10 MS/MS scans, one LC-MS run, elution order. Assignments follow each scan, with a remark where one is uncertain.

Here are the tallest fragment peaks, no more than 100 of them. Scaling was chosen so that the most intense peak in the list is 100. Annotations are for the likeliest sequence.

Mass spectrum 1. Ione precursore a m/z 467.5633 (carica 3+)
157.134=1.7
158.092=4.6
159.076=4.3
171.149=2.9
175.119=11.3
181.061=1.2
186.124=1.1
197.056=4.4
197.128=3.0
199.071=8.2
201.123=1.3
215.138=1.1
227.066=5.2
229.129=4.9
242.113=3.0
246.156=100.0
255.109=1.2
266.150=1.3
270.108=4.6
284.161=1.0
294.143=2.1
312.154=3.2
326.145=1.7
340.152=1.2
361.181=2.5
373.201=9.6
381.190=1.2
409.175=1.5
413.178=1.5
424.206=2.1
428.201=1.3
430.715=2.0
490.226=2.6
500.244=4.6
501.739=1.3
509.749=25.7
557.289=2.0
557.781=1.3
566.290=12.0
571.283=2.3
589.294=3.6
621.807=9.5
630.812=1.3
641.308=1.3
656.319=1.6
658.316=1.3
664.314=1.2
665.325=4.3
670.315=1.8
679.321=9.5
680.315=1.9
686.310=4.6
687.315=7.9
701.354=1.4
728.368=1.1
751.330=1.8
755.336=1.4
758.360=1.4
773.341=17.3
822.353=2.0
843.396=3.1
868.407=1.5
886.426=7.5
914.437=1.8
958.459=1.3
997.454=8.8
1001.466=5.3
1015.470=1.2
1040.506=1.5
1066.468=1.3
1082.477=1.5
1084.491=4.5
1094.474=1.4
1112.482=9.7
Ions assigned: y1 +R 175.12, y2 +A 246.16, y3 +D 361.18, y4 +E 490.23, y5 +V 589.29, y6^2 +R 373.20, y7^2 +D 430.72, y9^2 +SA 509.75, y10^2 +I 566.29, y11^2 +E[Dehydrated] 621.81, y12^2 +S 665.33, b2 +AS 159.08, b3 +E[Dehydrated] 270.11, b10 1040.51, y1-NH3 158.09, y2-NH3 229.13, y5-H2O 571.28, y6-NH3 728.37, y7-NH3 843.40, y8-NH3 914.44, y9-NH3 1001.47, y10-H2O^2 557.29, y10-NH3^2 557.78, y12-H2O^2 656.32, a3 242.11, internal SE[Dehydrated]-H2O 181.06, internal SE[Dehydrated] 199.07, internal IS 201.12, internal SE[Dehydrated]I-H2O 294.14, internal SE[Dehydrated]I 312.15, internal DRVE 500.24
Interpretation: ASE[Dehydrated]ISADRVEDAR
Confidence in the match: 0.85
Other possibilities: AS[Dehydrated]EISADRVEDAR (0.05)
Formula: C56H93N19O23
Calculated monoisotopic mass: 1399.6692 Da
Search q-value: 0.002

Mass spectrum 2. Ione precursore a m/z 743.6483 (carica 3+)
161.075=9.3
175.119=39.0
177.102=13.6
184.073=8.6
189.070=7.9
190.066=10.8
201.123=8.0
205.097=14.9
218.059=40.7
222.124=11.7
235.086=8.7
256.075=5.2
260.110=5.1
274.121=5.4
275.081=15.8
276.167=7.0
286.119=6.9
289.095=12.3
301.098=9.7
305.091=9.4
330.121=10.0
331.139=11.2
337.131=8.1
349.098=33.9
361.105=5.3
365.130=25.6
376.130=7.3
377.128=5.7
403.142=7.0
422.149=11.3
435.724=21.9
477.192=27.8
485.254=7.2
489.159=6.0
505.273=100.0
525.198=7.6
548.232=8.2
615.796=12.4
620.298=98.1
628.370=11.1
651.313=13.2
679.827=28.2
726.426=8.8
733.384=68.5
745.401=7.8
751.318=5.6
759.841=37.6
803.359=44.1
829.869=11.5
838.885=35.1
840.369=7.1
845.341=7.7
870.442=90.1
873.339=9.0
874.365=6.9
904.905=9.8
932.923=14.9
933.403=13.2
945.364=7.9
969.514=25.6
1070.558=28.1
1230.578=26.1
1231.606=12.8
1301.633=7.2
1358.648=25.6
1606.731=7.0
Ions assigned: y1 +R 175.12, y2 +T 276.17, y5 +GTA 505.27, y6 +N[Deamidated] 620.30, y7 +I 733.38, y8 +H 870.44, y8^2 435.72, y9 +V 969.51, y9^2 485.25, y10 +T 1070.56, y11 +C[Carbamidomethyl] 1230.58, y11^2 615.80, y12 +A 1301.63, y12^2 651.31, y13 +G 1358.65, y13^2 679.83, y14^2 +C[Carbamidomethyl] 759.84, y15^2 +S 803.36, y16^2 +A 838.89, y18^2 +GM 932.92, b2 +FG 205.10, b3 +C[Carbamidomethyl] 365.13, b4 +G 422.15, y14-NH3^2 751.32, y16-H2O^2 829.87, a2 177.10, a3 337.13, internal GM-CO 161.08, internal GM 189.07, internal GC[Carbamidomethyl]-CO 190.07, internal TV 201.12, internal GC[Carbamidomethyl] 218.06, internal GC[Carbamidomethyl]G 275.08, internal C[Carbamidomethyl]GA 289.10, internal SC[Carbamidomethyl]G 305.09, internal C[Carbamidomethyl]GM 349.10, internal ASC[Carbamidomethyl]G 376.13
Interpretation: FGC[Carbamidomethyl]GMASC[Carbamidomethyl]GAC[Carbamidomethyl]TVHIN[Deamidated]GTATR
Confidence in the match: 0.99
Formula: C88H141N29O31S4
Calculated monoisotopic mass: 2227.9231 Da
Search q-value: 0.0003

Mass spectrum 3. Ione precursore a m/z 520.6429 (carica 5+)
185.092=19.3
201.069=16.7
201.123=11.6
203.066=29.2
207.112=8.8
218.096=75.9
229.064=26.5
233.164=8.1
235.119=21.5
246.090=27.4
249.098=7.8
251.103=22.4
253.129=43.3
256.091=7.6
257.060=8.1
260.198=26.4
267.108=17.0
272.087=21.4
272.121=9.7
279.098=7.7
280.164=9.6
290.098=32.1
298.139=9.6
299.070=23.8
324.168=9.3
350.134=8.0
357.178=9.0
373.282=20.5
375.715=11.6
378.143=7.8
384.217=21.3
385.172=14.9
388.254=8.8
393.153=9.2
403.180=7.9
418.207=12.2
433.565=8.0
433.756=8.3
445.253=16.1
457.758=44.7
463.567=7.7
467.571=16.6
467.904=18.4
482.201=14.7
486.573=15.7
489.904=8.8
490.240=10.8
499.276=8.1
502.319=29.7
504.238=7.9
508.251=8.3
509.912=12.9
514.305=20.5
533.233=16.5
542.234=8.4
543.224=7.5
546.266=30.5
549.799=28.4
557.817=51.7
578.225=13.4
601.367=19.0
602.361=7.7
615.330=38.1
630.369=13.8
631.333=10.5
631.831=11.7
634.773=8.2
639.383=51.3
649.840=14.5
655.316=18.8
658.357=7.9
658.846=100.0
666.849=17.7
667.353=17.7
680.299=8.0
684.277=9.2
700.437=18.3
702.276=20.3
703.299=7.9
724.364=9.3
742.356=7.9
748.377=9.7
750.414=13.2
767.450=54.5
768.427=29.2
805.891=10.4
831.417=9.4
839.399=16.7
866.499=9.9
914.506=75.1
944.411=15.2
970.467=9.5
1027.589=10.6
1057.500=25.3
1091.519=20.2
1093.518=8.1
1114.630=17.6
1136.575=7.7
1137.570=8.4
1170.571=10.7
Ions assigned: y4 445.25, y5 +K[Carbamidomethyl] 630.37, y6^2 +H 384.22, y7 +V 866.50, y7^2 433.76, y8^2 +M 499.28, y9^2 +T 549.80, y10^2 +Y 631.33, y11^2 +A 666.85, y12^2 +Y 748.38, y13^2 +D 805.89, b2 +EH 267.11, b5 +SGA 482.20, b7 +YG 702.28, y6-NH3 750.41, b2-H2O 249.10, b4-H2O 393.15, b7-H2O 684.28, y10^2 M+1 631.83, y11^2 M+1 667.35
Interpretation: EHSGAYGMGVDYAYTMVHK[Carbamidomethyl]AAQR
Confidence in the match: 0.40

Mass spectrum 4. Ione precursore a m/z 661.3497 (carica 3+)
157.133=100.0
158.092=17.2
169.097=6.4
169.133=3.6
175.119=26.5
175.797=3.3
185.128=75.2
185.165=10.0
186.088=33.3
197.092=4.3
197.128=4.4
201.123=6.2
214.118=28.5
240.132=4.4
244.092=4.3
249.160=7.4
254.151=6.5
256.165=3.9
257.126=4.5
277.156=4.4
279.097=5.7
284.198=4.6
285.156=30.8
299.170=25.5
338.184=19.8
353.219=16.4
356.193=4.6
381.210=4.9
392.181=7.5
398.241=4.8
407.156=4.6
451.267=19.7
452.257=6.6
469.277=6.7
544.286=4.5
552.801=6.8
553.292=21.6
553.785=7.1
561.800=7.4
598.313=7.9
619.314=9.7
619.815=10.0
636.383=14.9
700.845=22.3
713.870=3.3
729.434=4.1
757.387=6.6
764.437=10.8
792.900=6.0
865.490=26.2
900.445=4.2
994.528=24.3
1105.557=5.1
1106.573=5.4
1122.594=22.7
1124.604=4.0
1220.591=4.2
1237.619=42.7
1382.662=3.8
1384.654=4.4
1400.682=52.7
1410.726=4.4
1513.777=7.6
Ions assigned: y1 +R 175.12, y2 +Y 338.18, y3 +L 451.27, y4 +K[Carbamidomethyl] 636.38, y5 +Q 764.44, y6 +T 865.49, y7 +E 994.53, y8 +Q 1122.59, y8^2 561.80, y9 +D 1237.62, y9^2 619.31, y10 +Y 1400.68, y10^2 700.85, y11 +I 1513.78, y11^2 757.39, y12^2 +A 792.90, b2 +AL 185.13, b3 +V 284.20, b4 +N 398.24, b5 +A 469.28, y1-NH3 158.09, y8-NH3 1105.56, y8-H2O^2 552.80, y8-NH3^2 553.29, y9-NH3 1220.59, y10-H2O 1382.66, b4-NH3 381.21, b5-NH3 452.26, a2 157.13, internal NA 186.09, internal VN 214.12, internal DQ 244.09, internal IY-CO 249.16, internal IY 277.16, internal YD 279.10, internal VNA 285.16, internal NAI 299.17, internal IYD 392.18, internal YDQ 407.16, y9^2 M+1 619.82
Interpretation: ALVNAIYDQETQK[Carbamidomethyl]LYR
Confidence in the match: 0.75

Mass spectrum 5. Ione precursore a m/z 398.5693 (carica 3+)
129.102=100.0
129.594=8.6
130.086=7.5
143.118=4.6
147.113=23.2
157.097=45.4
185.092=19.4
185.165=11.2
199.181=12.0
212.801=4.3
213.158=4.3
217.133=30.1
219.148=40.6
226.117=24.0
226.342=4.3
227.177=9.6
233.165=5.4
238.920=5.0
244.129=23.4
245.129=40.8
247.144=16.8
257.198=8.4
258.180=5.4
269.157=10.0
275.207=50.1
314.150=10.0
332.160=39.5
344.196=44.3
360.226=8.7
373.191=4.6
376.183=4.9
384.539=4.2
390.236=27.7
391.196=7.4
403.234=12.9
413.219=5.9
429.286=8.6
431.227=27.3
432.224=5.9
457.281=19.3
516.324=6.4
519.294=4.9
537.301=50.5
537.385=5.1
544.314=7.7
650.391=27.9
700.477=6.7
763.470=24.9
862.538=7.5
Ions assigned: y1 +K 147.11, y2 +K 275.21, y3 +D 390.24, y4 +F 537.30, y4^2 269.16, y5 +L 650.39, y6 +L 763.47, y7 +V 862.54, b2 +SP 185.09, b3 +F 332.16, b4 +V 431.23, b5 +L 544.31, y1-H2O 129.10, y1-NH3 130.09, y2-H2O 257.20, y2-NH3 258.18, y2-NH3^2 129.59, y4-H2O 519.29, b3-H2O 314.15, b4-H2O 413.22, a2 157.10, a4 403.23, internal VL-CO 185.17, internal LL-CO 199.18, internal VL 213.16, internal PF-CO 217.13, internal FV-CO 219.15, internal LL 227.18, internal DK 244.13, internal PF 245.13, internal FV 247.14, internal PFV 344.20, internal FVL 360.23, internal FDK 391.20, internal PFVL 457.28
Interpretation: SPFVLLFDKK
Confidence in the match: 0.99
Formula: C59H92N12O14
Calculated monoisotopic mass: 1192.6856 Da
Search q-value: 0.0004

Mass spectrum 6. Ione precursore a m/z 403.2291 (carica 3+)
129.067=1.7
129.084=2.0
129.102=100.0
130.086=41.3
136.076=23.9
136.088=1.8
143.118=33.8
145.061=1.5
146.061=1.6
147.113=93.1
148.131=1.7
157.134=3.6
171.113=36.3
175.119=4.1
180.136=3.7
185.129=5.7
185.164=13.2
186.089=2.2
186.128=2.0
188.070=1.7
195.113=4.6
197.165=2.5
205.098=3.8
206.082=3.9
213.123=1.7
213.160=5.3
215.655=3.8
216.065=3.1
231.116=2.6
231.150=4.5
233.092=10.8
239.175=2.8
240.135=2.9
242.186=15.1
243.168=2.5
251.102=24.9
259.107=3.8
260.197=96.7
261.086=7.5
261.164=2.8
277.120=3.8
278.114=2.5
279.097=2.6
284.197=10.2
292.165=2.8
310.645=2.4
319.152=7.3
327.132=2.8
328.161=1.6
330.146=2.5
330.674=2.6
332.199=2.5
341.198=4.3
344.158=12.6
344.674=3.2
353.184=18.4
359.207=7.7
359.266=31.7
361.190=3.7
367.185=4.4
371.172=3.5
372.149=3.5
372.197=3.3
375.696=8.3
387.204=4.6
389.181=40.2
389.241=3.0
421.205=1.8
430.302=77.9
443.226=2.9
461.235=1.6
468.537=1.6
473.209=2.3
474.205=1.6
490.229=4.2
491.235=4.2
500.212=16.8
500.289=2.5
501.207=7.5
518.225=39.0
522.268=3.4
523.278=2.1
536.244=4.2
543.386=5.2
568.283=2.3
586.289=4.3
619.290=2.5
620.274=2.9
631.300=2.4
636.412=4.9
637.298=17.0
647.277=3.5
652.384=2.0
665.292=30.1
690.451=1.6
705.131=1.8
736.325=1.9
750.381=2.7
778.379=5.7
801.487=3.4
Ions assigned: y1 +K 147.11, y2 +L 260.20, y3 +V 359.27, y3^2 180.14, y4 +A 430.30, y4^2 215.66, y5 +L 543.39, y6 +F 690.45, b2 +D[Dehydrated]Y 261.09, b3 +K 389.18, b4 +E 518.23, b5 +F 665.29, b6 +L 778.38, y1-H2O 129.10, y1-NH3 130.09, y2-H2O 242.19, y2-NH3 243.17, y7-H2O 801.49, b3-H2O 371.17, b3-H2O^2 186.09, b4-H2O 500.21, b4-NH3^2 251.10, b5-H2O 647.28, a2 233.09, a3 361.19, a4 490.23, a5 637.30, a6 750.38, internal AV-CO 143.12, internal LA-CO 157.13, internal AV 171.11, internal LA 185.13, internal VL-CO 185.16, internal VL 213.16, internal EF-H2O 259.11, internal EF 277.12, internal LAV 284.20, internal YK 292.17, internal FLA 332.20, internal YKE 421.21, imm Y 136.08
Interpretation: D[Dehydrated]YKEFLAVLK
Confidence in the match: 0.80
Other possibilities: DYKE[Dehydrated]FLAVLK (0.05)

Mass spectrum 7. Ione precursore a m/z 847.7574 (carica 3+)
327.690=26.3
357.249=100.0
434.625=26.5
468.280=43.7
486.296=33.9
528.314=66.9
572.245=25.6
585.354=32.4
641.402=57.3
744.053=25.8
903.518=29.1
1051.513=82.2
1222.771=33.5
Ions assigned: y3 +PLK 357.25, y4 +E 486.30, y5 +V 585.35, y9 1051.51, b6 528.31, b7 +I 641.40, y4-H2O 468.28
Interpretation: SGAKAIIFDATGN[Deamidated]GSVGDYMVEPLK
Confidence in the match: 0.90
Formula: C112H177N27O38S
Calculated monoisotopic mass: 2540.2469 Da

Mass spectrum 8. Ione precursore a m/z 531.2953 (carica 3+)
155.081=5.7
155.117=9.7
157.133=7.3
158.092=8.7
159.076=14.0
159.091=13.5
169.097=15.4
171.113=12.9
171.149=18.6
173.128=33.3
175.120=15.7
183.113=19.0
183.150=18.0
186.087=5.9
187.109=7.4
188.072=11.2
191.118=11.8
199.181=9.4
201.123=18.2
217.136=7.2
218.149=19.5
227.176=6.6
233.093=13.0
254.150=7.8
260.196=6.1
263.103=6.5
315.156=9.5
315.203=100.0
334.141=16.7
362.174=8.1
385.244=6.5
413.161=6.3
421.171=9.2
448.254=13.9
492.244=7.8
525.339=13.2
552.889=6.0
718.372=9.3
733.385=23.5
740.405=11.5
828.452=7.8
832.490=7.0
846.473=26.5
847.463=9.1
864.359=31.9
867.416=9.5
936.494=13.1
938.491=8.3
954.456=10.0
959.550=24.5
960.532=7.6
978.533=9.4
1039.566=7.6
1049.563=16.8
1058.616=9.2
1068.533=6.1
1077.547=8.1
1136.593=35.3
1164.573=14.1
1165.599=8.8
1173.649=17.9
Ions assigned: y2 +AK 218.15, y3 +P 315.20, y5 +PI 525.34, y7 +GE[Cation:Na] 733.39, y8 +L 846.47, y9 +I 959.55, y10 +V 1058.62, y11 +D 1173.65, b2 +LS 201.12, y8-H2O 828.45, b2-H2O 183.11, b3-H2O 254.15, a2 173.13, internal AFD 334.14, internal SAFD 421.17
Interpretation: LSAFDVILGEPIPAK and a sodium ion in place of a proton (+21.982 Da), position not fixed by the fragments
Confidence in the match: 0.90

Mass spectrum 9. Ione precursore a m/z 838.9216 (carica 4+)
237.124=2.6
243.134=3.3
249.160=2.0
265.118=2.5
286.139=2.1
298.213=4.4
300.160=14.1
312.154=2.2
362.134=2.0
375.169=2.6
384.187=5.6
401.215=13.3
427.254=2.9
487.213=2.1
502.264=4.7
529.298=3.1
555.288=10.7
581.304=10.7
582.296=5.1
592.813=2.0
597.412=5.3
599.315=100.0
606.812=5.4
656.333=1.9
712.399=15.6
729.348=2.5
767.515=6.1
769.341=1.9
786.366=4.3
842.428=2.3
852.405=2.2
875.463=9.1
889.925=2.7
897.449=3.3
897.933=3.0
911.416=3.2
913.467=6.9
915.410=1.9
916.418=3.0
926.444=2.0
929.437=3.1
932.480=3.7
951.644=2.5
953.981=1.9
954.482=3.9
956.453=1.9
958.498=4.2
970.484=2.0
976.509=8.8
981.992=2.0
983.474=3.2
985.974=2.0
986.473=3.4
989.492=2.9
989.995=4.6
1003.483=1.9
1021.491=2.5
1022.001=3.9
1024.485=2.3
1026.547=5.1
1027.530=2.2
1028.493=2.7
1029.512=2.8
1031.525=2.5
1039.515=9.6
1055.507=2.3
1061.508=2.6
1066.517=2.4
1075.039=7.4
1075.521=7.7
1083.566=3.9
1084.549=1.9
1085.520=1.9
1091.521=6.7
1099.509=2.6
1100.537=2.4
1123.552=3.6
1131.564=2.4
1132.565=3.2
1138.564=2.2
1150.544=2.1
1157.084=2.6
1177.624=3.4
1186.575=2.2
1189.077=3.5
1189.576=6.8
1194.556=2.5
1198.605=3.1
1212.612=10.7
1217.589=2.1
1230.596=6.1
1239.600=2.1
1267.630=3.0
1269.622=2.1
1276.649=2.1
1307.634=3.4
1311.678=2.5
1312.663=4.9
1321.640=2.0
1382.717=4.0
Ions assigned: nothing assigned
Interpretation: no confident match

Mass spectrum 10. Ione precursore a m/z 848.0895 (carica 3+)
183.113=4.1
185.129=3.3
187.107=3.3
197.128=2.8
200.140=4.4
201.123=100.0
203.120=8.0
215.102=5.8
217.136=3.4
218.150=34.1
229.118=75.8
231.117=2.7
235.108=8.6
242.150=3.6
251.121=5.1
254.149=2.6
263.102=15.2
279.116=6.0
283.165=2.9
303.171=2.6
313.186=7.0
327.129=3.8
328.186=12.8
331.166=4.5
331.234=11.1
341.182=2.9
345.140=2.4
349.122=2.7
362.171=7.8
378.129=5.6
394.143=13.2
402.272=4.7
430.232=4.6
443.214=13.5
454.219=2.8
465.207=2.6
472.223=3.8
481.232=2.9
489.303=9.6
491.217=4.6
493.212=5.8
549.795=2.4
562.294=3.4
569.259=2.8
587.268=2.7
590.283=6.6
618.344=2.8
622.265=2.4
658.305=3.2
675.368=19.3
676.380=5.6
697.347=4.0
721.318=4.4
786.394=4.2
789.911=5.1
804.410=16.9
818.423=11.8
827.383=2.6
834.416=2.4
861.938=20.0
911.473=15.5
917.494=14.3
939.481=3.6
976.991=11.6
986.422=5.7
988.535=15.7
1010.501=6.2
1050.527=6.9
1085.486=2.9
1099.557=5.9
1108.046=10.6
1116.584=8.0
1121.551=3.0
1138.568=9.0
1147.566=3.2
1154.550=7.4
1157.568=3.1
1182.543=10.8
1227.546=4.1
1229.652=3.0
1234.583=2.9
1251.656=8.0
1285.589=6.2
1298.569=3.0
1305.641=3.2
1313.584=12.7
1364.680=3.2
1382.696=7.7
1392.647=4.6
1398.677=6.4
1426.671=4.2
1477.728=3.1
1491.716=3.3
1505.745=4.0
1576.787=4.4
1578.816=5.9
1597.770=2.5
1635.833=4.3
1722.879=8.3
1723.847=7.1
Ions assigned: nothing assigned
Interpretation: no confident match

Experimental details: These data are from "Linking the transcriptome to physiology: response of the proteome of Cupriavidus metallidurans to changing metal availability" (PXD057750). Sample origin: Cupriavidus metallidurans CH34. Sample details: medium: Tris-buffered mineral salt medium with sodium gluconate. The proteins were cleaved with trypsin. Mass spectrometer Orbitrap Exploris 480, fragmentation HCD.